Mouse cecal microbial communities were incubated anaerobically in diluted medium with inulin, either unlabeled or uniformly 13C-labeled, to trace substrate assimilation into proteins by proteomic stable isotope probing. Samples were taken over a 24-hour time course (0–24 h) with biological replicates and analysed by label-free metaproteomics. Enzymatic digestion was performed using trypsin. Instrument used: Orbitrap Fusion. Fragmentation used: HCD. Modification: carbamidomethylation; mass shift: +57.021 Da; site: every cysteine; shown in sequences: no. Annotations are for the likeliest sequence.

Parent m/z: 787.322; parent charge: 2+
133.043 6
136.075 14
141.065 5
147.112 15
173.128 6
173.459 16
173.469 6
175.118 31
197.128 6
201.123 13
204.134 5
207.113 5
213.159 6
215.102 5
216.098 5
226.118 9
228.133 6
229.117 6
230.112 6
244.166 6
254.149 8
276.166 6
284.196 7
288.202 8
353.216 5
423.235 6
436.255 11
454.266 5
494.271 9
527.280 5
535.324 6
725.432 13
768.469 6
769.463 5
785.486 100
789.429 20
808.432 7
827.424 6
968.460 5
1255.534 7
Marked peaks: y1 = 175.118; y2 = 276.166; y3 = 423.235; y4 = 494.271; y8 = 808.432; y9 = 968.460; y12 = 1255.534; immonium C(cam) = 133.043
Matches:
- GNM[Oxidation]GDDCGTGVAFTR, 99%
Modified residues: oxidation on M3
Neutral mass: 1572.629 Da
Peptide ends: one end was not made by the enzyme